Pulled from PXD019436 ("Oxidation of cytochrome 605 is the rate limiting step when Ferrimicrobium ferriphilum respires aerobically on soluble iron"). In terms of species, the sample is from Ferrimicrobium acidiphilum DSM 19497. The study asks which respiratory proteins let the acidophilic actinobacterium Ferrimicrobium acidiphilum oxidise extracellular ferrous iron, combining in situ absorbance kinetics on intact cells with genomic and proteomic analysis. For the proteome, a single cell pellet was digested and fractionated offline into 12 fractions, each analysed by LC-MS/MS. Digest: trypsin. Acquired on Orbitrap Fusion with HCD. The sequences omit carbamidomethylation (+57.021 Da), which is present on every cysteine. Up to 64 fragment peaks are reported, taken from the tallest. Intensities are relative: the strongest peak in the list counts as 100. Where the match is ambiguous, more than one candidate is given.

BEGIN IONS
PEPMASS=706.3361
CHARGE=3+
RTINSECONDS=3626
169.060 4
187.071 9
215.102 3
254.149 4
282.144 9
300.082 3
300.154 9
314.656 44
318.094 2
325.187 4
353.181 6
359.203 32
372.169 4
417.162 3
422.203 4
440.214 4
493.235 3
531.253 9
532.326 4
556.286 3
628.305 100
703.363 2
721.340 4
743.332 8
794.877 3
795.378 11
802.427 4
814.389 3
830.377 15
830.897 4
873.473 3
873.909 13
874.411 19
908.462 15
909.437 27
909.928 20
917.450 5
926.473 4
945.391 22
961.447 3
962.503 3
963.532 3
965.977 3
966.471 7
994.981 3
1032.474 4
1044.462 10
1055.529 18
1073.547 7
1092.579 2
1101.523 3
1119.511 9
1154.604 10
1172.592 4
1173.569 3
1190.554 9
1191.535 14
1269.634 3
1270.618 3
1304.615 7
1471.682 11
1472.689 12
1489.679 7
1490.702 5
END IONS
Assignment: EGLASAFHLFVDSDPGDPSR
Certainty: 0.99
Modifications: none
Calculated monoisotopic mass: 2115.9861 Da
Explained intensity: 78%
Bonds covered: 13 of 19
Peak annotations: y3 at 359.203, y5 at 531.253, y6 at 628.305, y6(2+) at 314.656, y7 at 743.332, y7(2+) at 372.169, y9 at 945.391, y10 at 1044.462, y11 at 1191.535, y12 at 1304.615, y13(2+) at 721.340, y14(2+) at 794.877, y16(2+) at 873.909, y17(2+) at 909.437, y18(2+) at 965.977, b2 at 187.071, b3 at 300.154, b9 at 926.473, b10 at 1073.547, b14 at 1489.679, b2-H2O at 169.060, b3-H2O at 282.144, b4-H2O at 353.181, b5-H2O at 440.214, b8-H2O at 795.378, b9-H2O at 908.462, b10-H2O at 1055.529, b11-H2O at 1154.604, b12-H2O at 1269.634, b14-H2O at 1471.682, internal VD at 215.102, internal DSD-H2O at 300.082, internal DSD at 318.094, internal VDSD at 417.162, y16(2+) M+1 at 874.411, y18(2+) M+1 at 966.471, b14-H2O M+1 at 1472.689